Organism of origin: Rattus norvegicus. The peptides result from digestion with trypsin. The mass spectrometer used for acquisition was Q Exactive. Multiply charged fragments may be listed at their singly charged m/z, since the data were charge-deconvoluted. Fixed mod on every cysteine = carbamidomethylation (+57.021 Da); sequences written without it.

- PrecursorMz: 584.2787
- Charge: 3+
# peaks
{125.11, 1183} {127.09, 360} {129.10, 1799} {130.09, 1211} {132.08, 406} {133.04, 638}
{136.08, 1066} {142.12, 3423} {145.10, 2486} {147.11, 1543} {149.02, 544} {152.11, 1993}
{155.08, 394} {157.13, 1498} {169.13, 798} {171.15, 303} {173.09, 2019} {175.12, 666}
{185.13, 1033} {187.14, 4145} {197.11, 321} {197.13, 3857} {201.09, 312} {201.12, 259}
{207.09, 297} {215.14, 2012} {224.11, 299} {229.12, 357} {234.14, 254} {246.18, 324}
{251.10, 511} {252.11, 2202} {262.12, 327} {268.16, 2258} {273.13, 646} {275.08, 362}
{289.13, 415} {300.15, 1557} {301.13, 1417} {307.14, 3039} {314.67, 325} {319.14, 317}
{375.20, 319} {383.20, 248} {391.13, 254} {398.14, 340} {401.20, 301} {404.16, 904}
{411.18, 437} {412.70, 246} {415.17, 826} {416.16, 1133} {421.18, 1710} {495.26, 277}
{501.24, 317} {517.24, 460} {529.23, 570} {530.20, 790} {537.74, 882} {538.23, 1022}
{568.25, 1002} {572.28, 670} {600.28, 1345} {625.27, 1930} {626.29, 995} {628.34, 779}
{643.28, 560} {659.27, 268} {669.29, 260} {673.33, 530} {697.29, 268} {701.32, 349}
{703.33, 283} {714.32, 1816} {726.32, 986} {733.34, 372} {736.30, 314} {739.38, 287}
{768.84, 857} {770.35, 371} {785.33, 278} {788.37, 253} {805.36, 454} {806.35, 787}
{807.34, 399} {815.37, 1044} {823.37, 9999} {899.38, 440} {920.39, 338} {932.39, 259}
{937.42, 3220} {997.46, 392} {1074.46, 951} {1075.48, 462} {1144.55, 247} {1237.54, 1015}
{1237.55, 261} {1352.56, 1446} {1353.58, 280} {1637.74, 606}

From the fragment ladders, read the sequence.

The precursor m/z of 584.2787 at charge 3+ translates to a neutral mass of 1749.814 Da.

Stepping through the y ions from the C-terminus, beginning from water plus a proton (19.018):
y1 147.11: +128.09 = K
y2 307.14: +160.03 = C(+57.02)
y3 421.18: +114.04 = N
y4 568.25: +147.07 = F
y5 625.27: +57.02 = G
y6 726.32: +101.05 = T
y7 823.37: +97.05 = P
y8 937.42: +114.05 = N
y9 1074.46: +137.04 = H
y10 1237.54: +163.08 = Y
y11 1352.56: +115.02 = D
y ion 1637.74: +285.18 = a gap of unknown composition
Taking the last y ion from MH+ leaves 113.08 = L/I

Putting the steps together: L{285.18}DYHNPTGFNCK. This is not a full sequence. L is written for L/I.

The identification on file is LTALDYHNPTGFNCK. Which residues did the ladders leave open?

TAL accounts for the 285.18 gap (calc. 285.169).
The whole peptide comes to 1749.814 Da, against 1749.814 measured.

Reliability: 99%
Marked peaks: 823.37 -> y7; 187.14 -> a2; 197.13 -> b2-18; 937.42 -> y8; 307.14 -> y2; 145.10 -> internal TA-28; 268.16 -> b3-18; 252.11 -> internal HN; 173.09 -> internal TA; 215.14 -> b2; 625.27 -> y5; 129.10 -> y1-18; 421.18 -> y3; 300.15 -> internal ALD; 147.11 -> y1; 157.13 -> internal AL-28; 1352.56 -> y11; 301.13 -> internal YH; 130.09 -> y1-17; 416.16 -> internal DYH; 136.08 -> immonium Y; 185.13 -> internal AL; 1237.54 -> y10; 568.25 -> y4; 726.32 -> y6; 1074.46 -> y9; 404.16 -> y3-17; 537.74 -> y9^2; 768.84 -> y13^2; 415.17 -> internal YHN; 530.20 -> internal DYHN; 806.35 -> y7-17; 273.13 -> internal YH-28; 133.04 -> immonium C(cam); 1637.74 -> y14; 529.23 -> y9-17^2; 517.24 -> internal PTGFN; 805.36 -> y7-18; 289.13 -> y2-18; 155.08 -> internal TA-18; 733.34 -> y12^2; 275.08 -> internal NC; 229.12 -> internal LD; 920.39 -> y8-17; 262.12 -> internal FN; 319.14 -> internal GFN; 401.20 -> internal TALD; 224.11 -> internal HN-28; 201.12 -> internal LD-28